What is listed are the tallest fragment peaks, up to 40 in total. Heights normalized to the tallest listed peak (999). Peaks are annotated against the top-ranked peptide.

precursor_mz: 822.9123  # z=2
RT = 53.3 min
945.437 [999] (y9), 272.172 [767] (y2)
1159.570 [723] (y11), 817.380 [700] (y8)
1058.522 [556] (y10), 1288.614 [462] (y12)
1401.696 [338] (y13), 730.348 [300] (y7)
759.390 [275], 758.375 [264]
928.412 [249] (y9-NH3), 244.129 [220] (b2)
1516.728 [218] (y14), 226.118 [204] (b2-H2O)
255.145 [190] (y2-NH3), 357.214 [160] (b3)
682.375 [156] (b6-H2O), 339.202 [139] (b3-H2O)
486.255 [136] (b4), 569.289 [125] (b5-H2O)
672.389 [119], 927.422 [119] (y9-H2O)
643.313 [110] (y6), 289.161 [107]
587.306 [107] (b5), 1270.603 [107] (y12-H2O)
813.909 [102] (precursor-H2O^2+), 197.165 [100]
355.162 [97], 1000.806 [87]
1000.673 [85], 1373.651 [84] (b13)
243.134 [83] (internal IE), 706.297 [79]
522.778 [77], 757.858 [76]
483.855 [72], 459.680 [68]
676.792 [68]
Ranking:
* KDIETIQSSANGEPR (confident)
Chemical formula: C67H113N21O27; Theoretical neutral mass: 1643.8115 Da; Precursor mass error: -0.9 ppm; Explained intensity: 82%; Backbone bonds with an ion: 10 of 14; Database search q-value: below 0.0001; Measured neutral mass: 1643.810 Da; Order taken from the database: A10-E13, P14-R15

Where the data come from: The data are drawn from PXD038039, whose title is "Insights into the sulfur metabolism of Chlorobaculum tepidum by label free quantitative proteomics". The sample was prepared from Chlorobaculum tepidum TLS. The sample: material: whole cell lysate; time: 40 hours post incubation. enzyme=trypsin. Acquired with HCD fragmentation.